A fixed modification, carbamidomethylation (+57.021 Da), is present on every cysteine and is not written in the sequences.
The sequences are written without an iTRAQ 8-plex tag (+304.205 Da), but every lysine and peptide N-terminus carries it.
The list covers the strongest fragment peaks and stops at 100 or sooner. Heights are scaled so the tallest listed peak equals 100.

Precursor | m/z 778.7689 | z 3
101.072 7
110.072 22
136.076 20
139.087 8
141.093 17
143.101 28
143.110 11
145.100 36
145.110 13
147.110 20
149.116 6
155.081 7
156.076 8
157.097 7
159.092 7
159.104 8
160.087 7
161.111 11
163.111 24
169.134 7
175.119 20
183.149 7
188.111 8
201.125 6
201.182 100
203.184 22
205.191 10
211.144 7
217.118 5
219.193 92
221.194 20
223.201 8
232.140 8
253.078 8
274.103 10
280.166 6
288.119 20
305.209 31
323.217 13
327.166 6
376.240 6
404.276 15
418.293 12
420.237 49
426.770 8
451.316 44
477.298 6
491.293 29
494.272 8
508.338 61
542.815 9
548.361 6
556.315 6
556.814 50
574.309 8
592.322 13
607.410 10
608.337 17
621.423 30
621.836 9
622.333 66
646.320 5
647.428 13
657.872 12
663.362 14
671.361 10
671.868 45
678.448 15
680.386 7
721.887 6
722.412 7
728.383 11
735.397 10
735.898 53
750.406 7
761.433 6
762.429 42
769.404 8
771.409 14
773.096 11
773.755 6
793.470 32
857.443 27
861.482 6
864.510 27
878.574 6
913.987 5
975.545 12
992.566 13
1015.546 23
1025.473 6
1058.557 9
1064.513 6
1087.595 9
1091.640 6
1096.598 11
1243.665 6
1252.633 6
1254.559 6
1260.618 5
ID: DKEMMVQAGDLGK (0.99)
Modifications: only the fixed ones; Elemental formula: C79[13C]21H172N25[15N]3O30S2; Precursor error: -0.1 ppm; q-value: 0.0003; Measured neutral mass: 2333.285 Da; Stretches of unproven order: G9-D10
Assignments: b5²⁺ = 622.333, y2 = 508.338, b7²⁺ = 735.898, b4²⁺ = 556.814, b1 = 420.237, b6²⁺ = 671.868, y1 = 451.316, y5 = 793.470, y3 = 621.423, b3²⁺ = 491.293, b10²⁺ = 857.443, y6 = 864.510, b8²⁺ = 771.409, b6-NH3²⁺ = 663.362, y7 = 992.566, y7-NH3 = 975.545, parent-NH3³⁺ = 773.096, b2²⁺ = 426.770, Imm-Q = 101.072, b5 = 1243.665, y8 = 1091.640, b11²⁺ = 913.987

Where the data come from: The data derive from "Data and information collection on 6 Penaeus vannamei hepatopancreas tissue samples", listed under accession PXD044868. The sample material stems from Penaeus vannamei. The sample: material: hepatopancreas; treatment: white spot syndrome virus infection; time: 12 h post infection. The proteins underwent trypsin digestion. Data acquired on Q Exactive HF.